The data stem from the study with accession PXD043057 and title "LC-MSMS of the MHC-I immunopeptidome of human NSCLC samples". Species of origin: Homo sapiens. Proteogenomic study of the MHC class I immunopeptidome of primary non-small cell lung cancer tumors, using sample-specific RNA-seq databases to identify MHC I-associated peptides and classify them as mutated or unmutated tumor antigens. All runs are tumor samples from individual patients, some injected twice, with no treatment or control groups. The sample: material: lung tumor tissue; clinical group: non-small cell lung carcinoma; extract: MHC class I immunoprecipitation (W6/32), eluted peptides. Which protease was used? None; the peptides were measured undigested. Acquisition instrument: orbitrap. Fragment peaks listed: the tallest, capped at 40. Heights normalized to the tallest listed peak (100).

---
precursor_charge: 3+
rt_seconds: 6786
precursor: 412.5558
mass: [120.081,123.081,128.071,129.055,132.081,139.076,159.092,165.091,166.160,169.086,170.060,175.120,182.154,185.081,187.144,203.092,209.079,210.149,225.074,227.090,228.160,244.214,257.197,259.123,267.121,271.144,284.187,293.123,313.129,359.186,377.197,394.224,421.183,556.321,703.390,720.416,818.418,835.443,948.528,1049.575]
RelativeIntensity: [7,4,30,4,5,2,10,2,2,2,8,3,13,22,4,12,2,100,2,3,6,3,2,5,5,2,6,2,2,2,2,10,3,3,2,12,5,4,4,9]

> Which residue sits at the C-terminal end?
Arginine, symbol R.

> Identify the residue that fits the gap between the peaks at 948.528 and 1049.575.
A gap of 101.047 fits threonine (T), residue mass 101.048.

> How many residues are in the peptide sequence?
Residues: 9.

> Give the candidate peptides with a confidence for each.
WTLDFLRER (99%)

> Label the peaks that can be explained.
120.081	imm F
159.092	imm W
175.120	y1+
556.321	y4-NH3+
703.390	y5-NH3+
720.416	y5+
818.418	y6-NH3+
835.443	y6+
948.528	y7+
1049.575	y8+

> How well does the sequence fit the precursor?
Theory gives m/z 412.5559; the error is then -0.2 ppm.

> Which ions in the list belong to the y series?
y1, y5, y6, y7 and y8.

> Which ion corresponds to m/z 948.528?
The peak at m/z 948.528 is the ion y7+, which here means the last 7 residues (LDFLRER), charge 1+.